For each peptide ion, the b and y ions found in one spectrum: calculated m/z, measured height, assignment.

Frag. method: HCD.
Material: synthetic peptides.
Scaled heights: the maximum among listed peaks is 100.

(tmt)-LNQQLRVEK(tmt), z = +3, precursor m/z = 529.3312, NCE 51
253.163 26 y2 2+
343.254 99 b1
376.276 69 y1
437.290 6 y5 2+
457.297 100 b2
505.318 56 y2
585.356 62 b3
604.387 38 y3
713.414 36 b4
826.498 15 b5

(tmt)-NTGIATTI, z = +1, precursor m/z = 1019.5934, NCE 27
334.197 1 y3
344.213 27 b1
445.261 30 b2
502.282 27 b3
615.366 100 b4
676.388 4 y7
686.403 89 b5
787.451 74 b6
888.499 52 b7

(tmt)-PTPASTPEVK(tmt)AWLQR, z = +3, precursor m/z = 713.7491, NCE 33
175.119 100 y1
303.178 12 y2
416.262 12 y3
428.271 93 b2
565.356 57 y7 2+
596.361 17 b4
602.341 10 y4
673.378 21 y5
678.404 67 y9 2+
683.393 31 b5
728.927 12 y10 2+
733.935 45 b10 2+
769.453 33 b11 2+
772.443 14 y11 2+
784.440 31 b6
856.488 95 y13 2+
862.493 24 b12 2+
907.012 12 y14 2+
919.035 12 b13 2+
983.064 48 b14 2+
1010.536 14 b8
1355.800 10 y9

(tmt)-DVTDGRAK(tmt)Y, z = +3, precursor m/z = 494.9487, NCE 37
182.081 3 y1
345.197 11 b1
412.253 100 y5 2+
437.235 3 b6 2+
444.266 10 b2
469.766 1 y6 2+
520.290 1 y7 2+
539.339 11 y2
545.313 8 b3
569.825 11 y8 2+
610.376 17 y3
660.340 62 b4
717.362 3 b5

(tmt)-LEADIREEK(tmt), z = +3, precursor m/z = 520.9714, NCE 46
253.163 36 y2 2+
343.254 32 b1
376.276 29 y1
395.735 8 y4 2+
452.277 71 y5 2+
472.297 57 b2
505.318 24 y2
543.334 25 b3
545.309 3 y7 2+
634.361 37 y3
658.361 100 b4
771.445 4 b5
903.546 2 y5

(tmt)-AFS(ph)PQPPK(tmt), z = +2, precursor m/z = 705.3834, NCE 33
301.207 22 b1
376.276 35 y1
448.276 15 b2
473.328 15 y2
570.381 100 y3
698.440 3 y4
795.493 24 y5
840.385 7 b5

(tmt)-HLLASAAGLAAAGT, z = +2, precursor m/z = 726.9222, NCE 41
120.066 4 y1
177.087 5 y2
367.229 100 b1
447.274 57 b7 2+
475.785 98 b8 2+
480.313 34 b2
532.327 5 b9 2+
567.845 1 b10 2+
593.397 32 b3
664.434 26 b4
751.466 15 b5
822.503 15 b6
893.541 13 b7
950.562 62 b8
1063.646 4 b9
1134.683 2 b10

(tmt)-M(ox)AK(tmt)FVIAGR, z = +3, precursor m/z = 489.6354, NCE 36
175.119 74 y1
232.140 7 y2
303.178 14 y3
377.206 6 b1
403.254 14 b3 2+
416.262 21 y4
476.788 15 b4 2+
510.332 23 y7 2+
515.330 10 y5
526.322 22 b5 2+
545.850 100 y8 2+
582.864 12 b6 2+
618.383 6 b7 2+
646.894 4 b8 2+
662.398 12 y6